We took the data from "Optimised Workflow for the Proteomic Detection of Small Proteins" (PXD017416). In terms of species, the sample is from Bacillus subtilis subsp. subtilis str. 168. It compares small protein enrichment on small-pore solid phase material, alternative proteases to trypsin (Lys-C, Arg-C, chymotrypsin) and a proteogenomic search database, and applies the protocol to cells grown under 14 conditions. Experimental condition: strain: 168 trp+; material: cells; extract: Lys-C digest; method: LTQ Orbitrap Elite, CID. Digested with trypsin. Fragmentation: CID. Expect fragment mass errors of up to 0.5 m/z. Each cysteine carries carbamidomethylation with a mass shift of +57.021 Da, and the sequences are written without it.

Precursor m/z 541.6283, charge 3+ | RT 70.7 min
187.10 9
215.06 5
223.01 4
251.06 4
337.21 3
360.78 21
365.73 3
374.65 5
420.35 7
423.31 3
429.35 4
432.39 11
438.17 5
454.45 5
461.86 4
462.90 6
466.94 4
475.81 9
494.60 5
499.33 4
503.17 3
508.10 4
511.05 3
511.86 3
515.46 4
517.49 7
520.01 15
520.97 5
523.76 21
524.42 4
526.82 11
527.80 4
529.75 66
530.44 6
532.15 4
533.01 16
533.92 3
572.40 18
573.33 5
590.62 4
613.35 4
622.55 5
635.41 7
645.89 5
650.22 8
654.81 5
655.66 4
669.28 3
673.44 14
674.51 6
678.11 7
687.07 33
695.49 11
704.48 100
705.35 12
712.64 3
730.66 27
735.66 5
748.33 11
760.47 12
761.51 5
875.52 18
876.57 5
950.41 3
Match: YSERVLN[Deamidated]STGALALK, very high
Mods: deamidation on N7
Chemical formula: C71H119N19O24
Monoisotopic mass: 1621.8675 Da
Share of listed intensity explained: 32%
Bond coverage: 9 of 14
Protein match: Dihydrolipoyl dehydrogenase (pdhD, P21880)
Location: 159-173
Measured neutral mass: 1621.863 Da
Order not fixed by the main ion series: R4-V5, A11-K15
Fragment matches:
y13++ 687.07
y14++ 730.66
y9 875.52
y6 572.40
y7 673.44
y8 760.47
b7++ 432.39
b6 748.33
b8++ 475.81
b5 635.41
y7 isotope 674.51
y8 isotope 761.51
y9 isotope 876.57
y6 isotope 573.33
y12++ 622.55
y5 515.46
b2 251.06
b8 950.41
y7++ 337.21